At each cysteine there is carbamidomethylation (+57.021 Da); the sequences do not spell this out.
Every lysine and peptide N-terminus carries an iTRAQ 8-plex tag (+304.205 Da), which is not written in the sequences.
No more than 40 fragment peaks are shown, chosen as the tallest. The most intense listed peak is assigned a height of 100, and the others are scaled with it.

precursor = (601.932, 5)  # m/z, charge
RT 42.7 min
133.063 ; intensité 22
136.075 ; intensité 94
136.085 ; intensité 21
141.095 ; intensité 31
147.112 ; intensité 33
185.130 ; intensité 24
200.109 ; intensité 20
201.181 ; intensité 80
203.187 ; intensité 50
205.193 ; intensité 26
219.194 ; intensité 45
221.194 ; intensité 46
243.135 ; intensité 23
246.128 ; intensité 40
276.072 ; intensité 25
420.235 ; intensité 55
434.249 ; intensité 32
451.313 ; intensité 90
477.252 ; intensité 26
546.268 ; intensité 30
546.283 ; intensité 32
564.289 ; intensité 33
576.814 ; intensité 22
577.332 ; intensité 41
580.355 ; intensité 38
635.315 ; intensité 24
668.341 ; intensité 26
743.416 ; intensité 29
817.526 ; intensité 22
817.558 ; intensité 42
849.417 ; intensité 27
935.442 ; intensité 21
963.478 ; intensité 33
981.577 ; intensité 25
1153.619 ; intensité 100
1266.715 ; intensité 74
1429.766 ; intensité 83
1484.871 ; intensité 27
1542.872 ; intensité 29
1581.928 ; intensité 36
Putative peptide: EKDGDLYILAQNFFYEK
Certainty: 99%
Mods: only the fixed ones
Chemical formula: C119[13C]21H213N30[15N]3O39
Intensity explained: 36%
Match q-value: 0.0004
Organism: Mus musculus
Stretches of unproven order: K2-D3, G4-D5, I8-F14
Peak labels: b5 at 1153.619; imm Y at 136.075; y1 at 451.313; b7 at 1429.766; b6 at 1266.715; y2 at 580.355; b1 at 434.249; y3 at 743.416; b3 at 981.577

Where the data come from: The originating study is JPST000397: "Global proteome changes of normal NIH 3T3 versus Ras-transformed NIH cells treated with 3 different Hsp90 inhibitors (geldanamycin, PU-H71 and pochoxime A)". The sample was sourced from Mus musculus. Sample details: material: cultured fibroblast cells; time: 24 h treatment; medium: DMEM with 10% fetal bovine serum; mixed in run: normal NIH-3T3 and Ras-transformed NIH-3T3 cells treated with vehicle (DMSO), geldanamycin, PU-H71 or pochoxime A. The peptides come from proteins digested with trypsin. Run on TripleTOF 5600.